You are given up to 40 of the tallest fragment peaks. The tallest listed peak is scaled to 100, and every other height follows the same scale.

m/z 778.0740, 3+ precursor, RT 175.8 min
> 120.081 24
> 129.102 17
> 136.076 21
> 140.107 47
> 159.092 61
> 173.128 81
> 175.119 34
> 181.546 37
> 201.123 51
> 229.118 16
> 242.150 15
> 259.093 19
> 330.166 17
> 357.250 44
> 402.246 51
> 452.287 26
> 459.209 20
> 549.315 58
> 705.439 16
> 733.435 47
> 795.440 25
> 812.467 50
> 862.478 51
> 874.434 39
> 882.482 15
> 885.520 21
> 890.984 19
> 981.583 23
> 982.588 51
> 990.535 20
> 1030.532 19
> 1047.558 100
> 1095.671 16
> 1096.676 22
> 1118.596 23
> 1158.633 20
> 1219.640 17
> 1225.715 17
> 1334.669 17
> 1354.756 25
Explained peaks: 175.119 is y1 | 402.246 is y4 | 549.315 is y5 | 733.435 is y6 | 862.478 is y7 | 990.535 is y8 | 1047.558 is y9 | 1118.596 is y10 | 1219.640 is y11 | 1334.669 is y12 | 452.287 is b4 | 812.467 is b7 | 1030.532 is y9-17 | 795.440 is b7-17 | 120.081 is Imm-F | 159.092 is Imm-W
Rank 1: GPIK[Propionyl]FNVWDTAGQEK[Propionyl]FGGLR
Confidence: probable, 90%
Mods: propionylation on K4 and propionylation on K15
Intensity explained: 48%
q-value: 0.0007
Protein's organism: Homo sapiens
Precursor neutral mass: 2331.200 Da
Stretches of unproven order: G1-K4, F5-V7, G17-L19

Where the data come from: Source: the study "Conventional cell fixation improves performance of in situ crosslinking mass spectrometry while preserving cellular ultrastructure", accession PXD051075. Species listed for the study: Escherichia coli and Homo sapiens. Experimental condition: strain: A549; material: cells; treatment: no fixation; dose: 1 mM labeling reagent; time: 30 min labeling; medium: Ham's F-12K with 10% FBS. The digest was prepared with trypsin. The spectra come from Orbitrap Eclipse, and fragmentation was by HCD.